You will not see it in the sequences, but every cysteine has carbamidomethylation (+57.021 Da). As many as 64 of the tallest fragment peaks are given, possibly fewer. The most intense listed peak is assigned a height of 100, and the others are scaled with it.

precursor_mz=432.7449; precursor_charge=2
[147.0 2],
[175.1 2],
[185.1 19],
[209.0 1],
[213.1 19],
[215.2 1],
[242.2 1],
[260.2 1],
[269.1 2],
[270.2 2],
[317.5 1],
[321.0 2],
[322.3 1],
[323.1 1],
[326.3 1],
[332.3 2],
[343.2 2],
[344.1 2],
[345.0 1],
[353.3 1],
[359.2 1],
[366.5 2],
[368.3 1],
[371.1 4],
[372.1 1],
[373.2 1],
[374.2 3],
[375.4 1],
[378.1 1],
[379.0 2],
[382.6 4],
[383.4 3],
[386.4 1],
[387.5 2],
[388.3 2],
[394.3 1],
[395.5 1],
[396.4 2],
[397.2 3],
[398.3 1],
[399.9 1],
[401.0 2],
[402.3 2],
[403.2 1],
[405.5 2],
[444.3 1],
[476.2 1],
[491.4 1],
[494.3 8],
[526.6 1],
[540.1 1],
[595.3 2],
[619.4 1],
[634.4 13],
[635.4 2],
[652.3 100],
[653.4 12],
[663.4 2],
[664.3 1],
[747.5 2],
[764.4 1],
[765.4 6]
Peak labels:
y3 +SYK 397.2
y4 +P 494.3
y5 +T 595.3
y6 +G 652.3
y7 +L 765.4
y7(2+) 383.4
b2 +VL 213.1
b4 +GT 371.1
y6-18 634.4
y7-18(2+) 374.2
a2 185.1
b4 13C 372.1
y3 13C 398.3
y6-18 13C 635.4
y6 13C 653.4
Candidate peptides:
1. VLGTPSYK | 99%
Modified residues: none; Precursor error: -0.0 ppm; Cleavages seen: 5 of 7; Source protein: ABC transporter permease (dppC, A0A223M9X6); Position in protein: 223-230; Precursor neutral mass: 863.475 Da; Order not shown by the fragments: S6-K8

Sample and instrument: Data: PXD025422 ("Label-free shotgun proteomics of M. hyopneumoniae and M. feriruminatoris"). Species listed for the study: Mesomycoplasma hyopneumoniae 232 and Mycoplasma feriruminatoris. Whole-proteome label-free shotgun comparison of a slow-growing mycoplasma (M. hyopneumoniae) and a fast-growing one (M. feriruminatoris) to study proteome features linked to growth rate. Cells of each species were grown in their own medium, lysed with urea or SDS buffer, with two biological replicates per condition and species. Sample conditions: strain: 232; material: cells; medium: Hayflick medium without glucose with 0.5% sodium pyruvate; time: 48 h growth. Peptides were produced with trypsin as the protease. How were the spectra acquired? On LTQ Orbitrap Velos, using CID. Expect fragment mass errors of up to 0.5 m/z.